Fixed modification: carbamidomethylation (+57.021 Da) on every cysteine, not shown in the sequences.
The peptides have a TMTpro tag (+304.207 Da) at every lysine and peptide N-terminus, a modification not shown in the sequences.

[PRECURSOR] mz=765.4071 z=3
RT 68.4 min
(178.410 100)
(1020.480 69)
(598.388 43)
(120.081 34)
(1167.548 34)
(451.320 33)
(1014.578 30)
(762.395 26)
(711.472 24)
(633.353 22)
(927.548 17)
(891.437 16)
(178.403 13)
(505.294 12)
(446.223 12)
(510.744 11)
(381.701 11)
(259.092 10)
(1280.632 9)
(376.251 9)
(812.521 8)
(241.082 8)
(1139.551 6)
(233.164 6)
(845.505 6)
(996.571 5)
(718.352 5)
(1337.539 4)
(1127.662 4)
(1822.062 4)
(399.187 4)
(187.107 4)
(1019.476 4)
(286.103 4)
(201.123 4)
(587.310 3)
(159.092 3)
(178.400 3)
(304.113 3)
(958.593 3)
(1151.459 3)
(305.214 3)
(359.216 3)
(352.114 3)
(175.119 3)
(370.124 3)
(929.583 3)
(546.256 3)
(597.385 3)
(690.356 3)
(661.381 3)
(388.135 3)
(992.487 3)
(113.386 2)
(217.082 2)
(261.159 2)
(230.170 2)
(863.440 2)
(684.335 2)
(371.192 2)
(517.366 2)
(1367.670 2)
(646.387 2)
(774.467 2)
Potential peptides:
- AEQEEEFISN(deam)TLFK, probability 99%
Elemental formula: C91[13C]14H162N18[15N]4O34
Theoretical neutral mass: 2293.1975 Da
Precursor error: +0.9 ppm
Bond coverage: 13 of 13
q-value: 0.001
From protein: Coiled-coil domain-containing protein 6 (CCDC6, Q16204)
Protein positions: 105-118
Species: Homo sapiens
Residues the ladder does not order: none
Explained peaks: imm. F at 120.08 | internal IS at 201.12 | internal N(deam)T at 217.08 | internal FI-CO at 233.16 | internal EE-H2O at 241.08 | internal EE at 259.09 | internal FI at 261.16 | internal SN(deam)T-H2O at 286.10 | internal SN(deam)T at 304.11 | whole tag at 305.21 | internal EEE-H2O at 370.12 | b1 at 376.25 | internal EEE at 388.14 | y1 at 451.32 | b2 at 505.29 | y2 at 598.39 | b3 at 633.35 | y3 at 711.47 | b4 at 762.40 | y4 at 812.52 | a5 at 863.44 | b5 at 891.44 | y5 at 927.55 | a6 at 992.49 | y6-H2O at 996.57 | y6 at 1014.58 | b6 at 1020.48 | y7 at 1127.66 | a7 at 1139.55 | b7 at 1167.55 | b8 at 1280.63 | b9 at 1367.67

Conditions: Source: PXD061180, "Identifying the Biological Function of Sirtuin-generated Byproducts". The sample material stems from Homo sapiens. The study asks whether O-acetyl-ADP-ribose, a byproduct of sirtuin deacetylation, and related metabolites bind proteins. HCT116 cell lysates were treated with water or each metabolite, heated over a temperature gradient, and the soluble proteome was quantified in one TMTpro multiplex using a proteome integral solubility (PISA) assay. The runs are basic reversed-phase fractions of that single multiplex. Proteins were digested with trypsin. Mass spectrometer: Orbitrap Fusion Lumos. Fragmentation method: HCD.